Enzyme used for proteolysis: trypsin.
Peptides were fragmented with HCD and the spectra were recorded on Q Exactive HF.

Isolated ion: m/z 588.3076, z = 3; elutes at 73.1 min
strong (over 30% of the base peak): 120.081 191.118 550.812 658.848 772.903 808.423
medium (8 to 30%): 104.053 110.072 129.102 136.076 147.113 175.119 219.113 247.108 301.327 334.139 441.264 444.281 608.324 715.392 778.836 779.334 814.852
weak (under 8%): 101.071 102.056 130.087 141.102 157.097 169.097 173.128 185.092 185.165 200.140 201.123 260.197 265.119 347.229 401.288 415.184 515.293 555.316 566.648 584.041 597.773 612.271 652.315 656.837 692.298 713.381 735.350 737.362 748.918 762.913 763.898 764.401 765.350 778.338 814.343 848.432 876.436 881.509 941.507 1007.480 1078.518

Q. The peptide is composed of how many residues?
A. It has 16 residues.

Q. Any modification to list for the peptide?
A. No reportable modification.

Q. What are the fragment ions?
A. {"y1 +R": 175.12, "y3 +LL": 401.29, "y9²⁺": 515.29, "y10²⁺ +A": 550.81, "y11²⁺ +D": 608.32, "y12²⁺ +T": 658.85, "y13²⁺ +L": 715.39, "y14²⁺ +D": 772.90, "y15²⁺ +A": 808.42, "b2 +FA": 219.11, "b3 +D": 334.14, "y14-H2O²⁺": 763.90, "a2": 191.12, "immonium E": 102.06, "immonium F": 120.08, "y14-H2O²⁺ 13C": 764.40}

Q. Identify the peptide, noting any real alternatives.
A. FADLTDAASRNAELLR
Confidence in the match: 99%

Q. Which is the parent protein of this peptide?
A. Glial fibrillary acidic protein (Gfap, P03995), residues 258 to 273.

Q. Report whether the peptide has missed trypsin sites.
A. Total missed: 1 (after R10).

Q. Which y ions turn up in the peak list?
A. y1, y3, y9, y10, y11, y12, y13, y14 and y15.

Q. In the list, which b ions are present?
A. b2 and b3.